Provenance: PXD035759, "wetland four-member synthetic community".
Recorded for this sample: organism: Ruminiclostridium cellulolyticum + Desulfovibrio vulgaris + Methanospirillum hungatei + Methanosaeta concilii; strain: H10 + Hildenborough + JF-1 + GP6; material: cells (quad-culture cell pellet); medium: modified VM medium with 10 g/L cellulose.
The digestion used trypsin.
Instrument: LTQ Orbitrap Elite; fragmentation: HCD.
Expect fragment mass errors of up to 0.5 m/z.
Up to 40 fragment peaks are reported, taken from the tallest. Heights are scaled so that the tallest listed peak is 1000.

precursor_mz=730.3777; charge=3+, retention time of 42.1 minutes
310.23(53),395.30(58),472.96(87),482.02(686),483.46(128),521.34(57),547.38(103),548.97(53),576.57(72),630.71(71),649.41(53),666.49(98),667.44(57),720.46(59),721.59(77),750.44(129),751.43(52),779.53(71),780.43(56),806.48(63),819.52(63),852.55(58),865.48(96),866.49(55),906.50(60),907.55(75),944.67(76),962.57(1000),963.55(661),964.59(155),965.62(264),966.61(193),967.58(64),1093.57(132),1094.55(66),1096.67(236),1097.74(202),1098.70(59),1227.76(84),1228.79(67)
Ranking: {"LDKPVIIGEMMPDTQSSSLK": "high, 90%"}
Modifications: none | Elemental formula: C94H161N23O32S2 | Calculated mass: 2188.1119 Da | Intensity explained: 75% | Protein: cellulase (Ccel_0736, B8I7V8) | Protein positions: 355-374 | Organism: Ruminiclostridium cellulolyticum | Residues the ladder does not order: L1-I6, G8-E9, T14-Q15, S16-K20
Peak annotations: y9^2+ = 482.02, b9^2+ = 483.46, y5 = 521.34, y10^2+ = 547.38, b10^2+ = 548.97, b6 = 666.49, b13^2+ = 720.46, y7 = 750.44, y7 isotope = 751.43, b7 = 779.53, y8 = 865.48, y8 isotope = 866.49, y9 = 962.57, y9 isotope = 963.55, b9 or b18^2+ = 965.62, y10 = 1093.57, y10 isotope = 1094.55, b10 = 1096.67, b10 isotope = 1097.74, b11 = 1227.76, b11 isotope = 1228.79